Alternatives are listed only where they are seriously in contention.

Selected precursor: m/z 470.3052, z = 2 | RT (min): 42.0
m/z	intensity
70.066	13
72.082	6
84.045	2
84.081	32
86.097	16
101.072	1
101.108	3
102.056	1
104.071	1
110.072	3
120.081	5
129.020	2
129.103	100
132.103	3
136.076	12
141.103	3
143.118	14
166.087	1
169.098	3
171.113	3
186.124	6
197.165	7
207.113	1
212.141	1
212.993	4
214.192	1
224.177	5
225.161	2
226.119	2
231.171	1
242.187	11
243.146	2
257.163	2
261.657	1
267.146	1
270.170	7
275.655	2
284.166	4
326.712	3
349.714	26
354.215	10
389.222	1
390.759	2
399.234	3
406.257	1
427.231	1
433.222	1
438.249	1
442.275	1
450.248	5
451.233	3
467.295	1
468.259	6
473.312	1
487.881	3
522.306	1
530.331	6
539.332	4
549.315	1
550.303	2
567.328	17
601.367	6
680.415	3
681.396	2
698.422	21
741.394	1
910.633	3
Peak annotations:
m/z 132.103: y1
m/z 231.171: y2
m/z 473.312: y4
m/z 530.331: y5
m/z 601.367: y6
m/z 698.422: y7
m/z 349.714: y7++
m/z 406.257: y8++
m/z 242.187: b2
m/z 467.295: b5
m/z 681.396: y7-NH3
m/z 224.177: b2-H2O
m/z 225.161: b2-NH3
m/z 101.108: a1
m/z 214.192: a2
m/z 226.119: internal PAG
m/z 257.163: internal AGK
m/z 354.215: internal PAGK
m/z 399.234: internal GKNV
m/z 468.259: internal PAGKN
m/z 567.328: internal PAGKNV
m/z 70.066: immonium P
m/z 72.082: immonium V
m/z 84.081: immonium K-NH3
m/z 86.097: immonium L/I
Ranked matches:
#1 KLPAGKNVL - strong
#2 KIPALREL - very weak
The evidence is split between these peptides.
Modifications: none
Mass error: +4.8 ppm
Backbone bonds with an ion: 7 of 8
From protein: Cytoplasmic dynein 1 light intermediate chain 1 (DYNC1LI1, Q9Y6G9)
Residues the ladder does not order: K6-N7

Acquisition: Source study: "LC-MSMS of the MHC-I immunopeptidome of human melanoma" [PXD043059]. The sample was sourced from Homo sapiens. Conditions of this sample: extract: MHC class I immunoprecipitated peptides. Protease digestion: not performed. Source instrument: orbitrap.